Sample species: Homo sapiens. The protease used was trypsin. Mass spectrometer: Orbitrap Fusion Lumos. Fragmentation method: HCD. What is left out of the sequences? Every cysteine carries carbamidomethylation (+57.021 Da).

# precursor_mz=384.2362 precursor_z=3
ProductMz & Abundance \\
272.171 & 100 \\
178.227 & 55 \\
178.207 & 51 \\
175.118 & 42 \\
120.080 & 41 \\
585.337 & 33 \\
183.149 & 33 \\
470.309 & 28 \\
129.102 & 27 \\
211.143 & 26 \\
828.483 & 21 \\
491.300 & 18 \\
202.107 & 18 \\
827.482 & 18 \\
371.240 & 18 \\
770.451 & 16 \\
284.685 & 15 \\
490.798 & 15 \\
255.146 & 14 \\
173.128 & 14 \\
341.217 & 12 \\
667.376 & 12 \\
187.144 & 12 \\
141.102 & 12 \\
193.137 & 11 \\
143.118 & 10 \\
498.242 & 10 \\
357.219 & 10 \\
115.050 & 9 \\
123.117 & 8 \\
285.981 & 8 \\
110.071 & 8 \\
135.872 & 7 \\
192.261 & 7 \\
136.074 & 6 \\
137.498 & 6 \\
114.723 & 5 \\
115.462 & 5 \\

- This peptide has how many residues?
  Length: 9 residues.

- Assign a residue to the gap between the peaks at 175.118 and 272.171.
  The interval measures 97.053 and matches proline (P), residue mass 97.053.

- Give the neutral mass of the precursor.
  Multiplying (m/z − 1.00728) by 3 gives a neutral mass of 1149.687 Da.

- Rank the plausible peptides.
  IPLK[GG]DVVPR [99%]

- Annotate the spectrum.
  175.118 is y1, 183.149 is a2, 193.137 is b2-H2O, 211.143 is b2, 255.146 is y2-NH3, 272.171 is y2, 371.240 is y3, 470.309 is y4, 585.337 is y5, 667.376 is int(PLK[GG]DV), 827.482 is y6

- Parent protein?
  Tyrosine-protein kinase CSK (CSK, P41240), residues 390 to 398.

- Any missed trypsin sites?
  No missed cleavages.